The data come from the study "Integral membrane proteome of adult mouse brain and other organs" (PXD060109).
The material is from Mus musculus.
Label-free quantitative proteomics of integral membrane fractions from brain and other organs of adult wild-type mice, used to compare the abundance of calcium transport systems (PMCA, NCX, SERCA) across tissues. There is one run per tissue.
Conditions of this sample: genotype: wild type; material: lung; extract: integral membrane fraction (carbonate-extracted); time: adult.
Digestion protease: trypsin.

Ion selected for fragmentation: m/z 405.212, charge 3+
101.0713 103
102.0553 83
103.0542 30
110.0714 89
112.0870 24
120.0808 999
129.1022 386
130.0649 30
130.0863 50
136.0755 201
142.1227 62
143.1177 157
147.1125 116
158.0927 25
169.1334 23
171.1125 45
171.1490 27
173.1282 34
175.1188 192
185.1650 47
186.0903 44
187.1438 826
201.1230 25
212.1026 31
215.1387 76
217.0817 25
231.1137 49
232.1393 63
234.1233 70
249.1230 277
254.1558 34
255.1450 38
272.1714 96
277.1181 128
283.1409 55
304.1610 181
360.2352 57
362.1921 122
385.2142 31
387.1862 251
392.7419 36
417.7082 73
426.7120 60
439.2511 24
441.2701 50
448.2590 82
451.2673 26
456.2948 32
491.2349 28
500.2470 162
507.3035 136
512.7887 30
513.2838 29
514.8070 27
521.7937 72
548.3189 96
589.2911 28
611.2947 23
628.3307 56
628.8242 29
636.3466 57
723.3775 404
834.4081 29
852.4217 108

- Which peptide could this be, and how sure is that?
  TIFESEFKGR (99%)

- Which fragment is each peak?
    102.0553 E immonium
  112.0870 R-NH3 immonium
  120.0808 F immonium
  158.0927 y1-NH3
  175.1188 y1
  187.1438 a2
  215.1387 b2
  217.0817 internal ES
  232.1393 y2
  249.1230 internal FE-CO
  254.1558 y4^2
  277.1181 internal FE
  360.2352 y3
  362.1921 y6^2
  417.7082 y7-H2O^2
  426.7120 y7^2
  500.2470 y8^2
  507.3035 y4
  636.3466 y5
  723.3775 y6
  834.4081 y7-H2O
  852.4217 y7

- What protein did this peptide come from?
  CD48 antigen (Cd48, P18181), residues 74 to 83; it is shared, with other genes numbering 2.

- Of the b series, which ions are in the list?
  b2.

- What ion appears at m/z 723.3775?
  That's y6 at m/z 723.3775, in other words the last 6 residues (SEFKGR), charge 1+.

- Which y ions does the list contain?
  y1, y2, y3, y4, y5, y6, y7 and y8.